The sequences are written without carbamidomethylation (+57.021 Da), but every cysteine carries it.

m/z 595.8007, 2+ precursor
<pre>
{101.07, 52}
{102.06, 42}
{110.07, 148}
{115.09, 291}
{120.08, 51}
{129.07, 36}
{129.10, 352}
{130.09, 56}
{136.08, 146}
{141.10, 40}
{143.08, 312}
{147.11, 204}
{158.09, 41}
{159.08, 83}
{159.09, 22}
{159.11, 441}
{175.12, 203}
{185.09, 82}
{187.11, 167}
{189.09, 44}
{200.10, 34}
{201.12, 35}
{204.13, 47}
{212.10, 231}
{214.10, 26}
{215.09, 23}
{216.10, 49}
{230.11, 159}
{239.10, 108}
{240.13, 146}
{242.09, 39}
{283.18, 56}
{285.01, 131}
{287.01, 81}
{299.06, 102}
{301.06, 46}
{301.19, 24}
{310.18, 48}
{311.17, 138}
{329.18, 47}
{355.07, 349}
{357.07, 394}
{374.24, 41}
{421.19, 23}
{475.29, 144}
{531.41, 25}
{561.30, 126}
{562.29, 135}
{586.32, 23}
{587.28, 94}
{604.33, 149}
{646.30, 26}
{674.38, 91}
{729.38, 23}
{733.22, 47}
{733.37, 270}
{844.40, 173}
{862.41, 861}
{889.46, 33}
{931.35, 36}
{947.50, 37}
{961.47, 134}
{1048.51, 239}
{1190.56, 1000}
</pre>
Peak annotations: y1 +K 147.11; y3 +NL 374.24; y4 +T 475.29; y5 +E 604.33; y6 +E 733.37; y7 +E 862.41; y8 +V 961.47; y9 +S 1048.51; b2 +AA 143.08; b3 +S 230.11; b4 +V 329.18; b6 +EE 587.28; y1-H2O 129.10; y1-NH3 130.09; y5-H2O 586.32; y7-H2O 844.40; b3-H2O 212.10; b4-H2O 311.17; a2 115.09; a4 301.19; internal-AS 159.08; internal-SV-CO 159.11; internal-SV 187.11; internal-TN 216.10; E immonium 102.06
Candidate: AASVEEETNLK
How sure: very strong, 99%
Elemental formula: C49H83N13O21
Calculated monoisotopic mass: 1189.5826 Da
Precursor mass error: +3.5 ppm
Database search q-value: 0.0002
Protein: Major vault protein, putative (Tb10.70.0520, Q38AX5)
Position in protein: 740-750
Species: Trypanosoma brucei
Residues the ladder does not order: N9-L10

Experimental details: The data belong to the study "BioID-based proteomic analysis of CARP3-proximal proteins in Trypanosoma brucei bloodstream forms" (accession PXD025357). The sample analysed here came from Trypanosoma brucei. Recorded for this sample: material: cells; time: bloodstream form. Cleaved with trypsin. Instrument for these spectra: Q Exactive. Fragment peaks have been charge-reduced to 1+ wherever their charge could be determined.